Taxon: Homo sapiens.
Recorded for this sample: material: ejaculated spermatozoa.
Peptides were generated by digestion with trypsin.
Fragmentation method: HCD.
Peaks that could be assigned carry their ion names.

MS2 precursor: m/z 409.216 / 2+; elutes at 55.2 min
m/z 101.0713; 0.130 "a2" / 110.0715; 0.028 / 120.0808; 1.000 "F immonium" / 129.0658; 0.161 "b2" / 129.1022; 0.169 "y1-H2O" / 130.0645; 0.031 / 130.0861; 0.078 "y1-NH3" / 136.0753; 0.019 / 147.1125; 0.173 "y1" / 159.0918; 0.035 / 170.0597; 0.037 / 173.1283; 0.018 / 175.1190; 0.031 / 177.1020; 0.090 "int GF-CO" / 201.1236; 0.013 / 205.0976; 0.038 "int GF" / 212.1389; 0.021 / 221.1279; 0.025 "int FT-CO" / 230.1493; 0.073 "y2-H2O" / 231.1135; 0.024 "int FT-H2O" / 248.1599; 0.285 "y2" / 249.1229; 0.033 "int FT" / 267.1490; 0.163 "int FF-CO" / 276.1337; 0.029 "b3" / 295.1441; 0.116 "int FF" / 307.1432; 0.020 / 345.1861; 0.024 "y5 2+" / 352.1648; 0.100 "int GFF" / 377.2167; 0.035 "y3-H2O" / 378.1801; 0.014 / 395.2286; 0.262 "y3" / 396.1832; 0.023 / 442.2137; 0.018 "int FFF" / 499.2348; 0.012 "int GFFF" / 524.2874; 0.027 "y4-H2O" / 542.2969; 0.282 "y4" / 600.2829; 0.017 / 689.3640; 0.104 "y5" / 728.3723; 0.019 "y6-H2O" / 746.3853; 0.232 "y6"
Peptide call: AGFFFTK
Confidence: confident, 99%
PTMs: none
Bond coverage: 6 of 6
Protein match: Regulator of G-protein signaling 22 (RGS22, Q8NE09)
Position in protein: 674-680
Taxon: Homo sapiens